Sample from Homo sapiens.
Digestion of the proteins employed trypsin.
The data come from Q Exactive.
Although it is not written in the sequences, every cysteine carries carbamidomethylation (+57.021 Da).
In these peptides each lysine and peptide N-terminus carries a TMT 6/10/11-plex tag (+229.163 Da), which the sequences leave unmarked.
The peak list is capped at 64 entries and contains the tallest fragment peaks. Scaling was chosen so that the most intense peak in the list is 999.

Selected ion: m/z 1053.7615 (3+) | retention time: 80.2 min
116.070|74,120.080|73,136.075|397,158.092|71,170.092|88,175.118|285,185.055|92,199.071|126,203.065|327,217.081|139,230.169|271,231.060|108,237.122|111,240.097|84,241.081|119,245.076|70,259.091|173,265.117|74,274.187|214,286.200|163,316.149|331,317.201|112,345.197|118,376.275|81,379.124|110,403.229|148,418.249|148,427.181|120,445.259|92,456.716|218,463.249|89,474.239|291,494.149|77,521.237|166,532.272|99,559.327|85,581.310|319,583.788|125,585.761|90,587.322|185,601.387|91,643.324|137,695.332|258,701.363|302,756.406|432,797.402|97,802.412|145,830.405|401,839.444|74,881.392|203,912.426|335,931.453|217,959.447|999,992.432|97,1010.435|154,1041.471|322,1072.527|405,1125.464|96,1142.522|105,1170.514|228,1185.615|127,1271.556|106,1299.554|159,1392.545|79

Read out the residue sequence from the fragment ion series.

The precursor ion (m/z 1053.7615, charge 3+) has a neutral mass of 3158.263 Da.

y series, read from the C-terminus, beginning at water plus a proton (19.018):
y1 175.118: +156.100 = R
y2 274.187: +99.069 = V
y3 403.229: +129.042 = E
y4 532.272: +129.043 = E
y5 695.332: +163.060 = Y
y 881.392: +186.060 = a gap that fits W, or A + D, or E + G (order open)
y 1010.435: +129.043 = E
y 1125.464: +115.029 = D
Delta (MH+ - last y): 2033.81 = an open gap

b series | from N-terminus | start H+ (1.007):
b1 345.197: +344.190 = D with the terminal +229.16
b2 474.239: +129.042 = E
b3 587.322: +113.083 = L/I
b4 701.363: +114.041 = N
b5 830.405: +129.042 = E
b6 959.447: +129.042 = E
b7 1072.527: +113.080 = L/I
b8 1185.615: +113.088 = L/I

The complement of y 1125.464 lies 849.20 from b 1185.615: an open gap

Putting the steps together: DELNEELL(849.20 Da)DE(186.060 Da)YEEVR. This is not a full sequence. L = Leu or Ile.

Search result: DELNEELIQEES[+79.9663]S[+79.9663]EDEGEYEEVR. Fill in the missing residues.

849.20 Da is QEES[+79.9663]S[+79.9663]E, whose residues add up to 849.183.
186.060 Da is GE, whose residues add up to 186.064.
The whole peptide comes to 3158.258 Da, against 3158.263 measured.

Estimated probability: 0.99
Peak labels: 136.075 -> imm(Y) | 158.092 -> y1-17 | 175.118 -> y1 | 217.081 -> internal ED-28 | 230.169 -> tag ion | 241.081 -> internal EE-18 | 245.076 -> internal ED | 259.091 -> internal EE | 274.187 -> y2 | 317.201 -> a1 | 345.197 -> b1 | 403.229 -> y3 | 474.239 -> b2 | 532.272 -> y4 | 559.327 -> a3 | 587.322 -> b3 | 695.332 -> y5 | 701.363 -> b4 | 802.412 -> a5 | 830.405 -> b5 | 881.392 -> y7 | 931.453 -> a6 | 959.447 -> b6 | 992.432 -> y8-18 | 1010.435 -> y8 | 1072.527 -> b7 | 1125.464 -> y9 | 1185.615 -> b8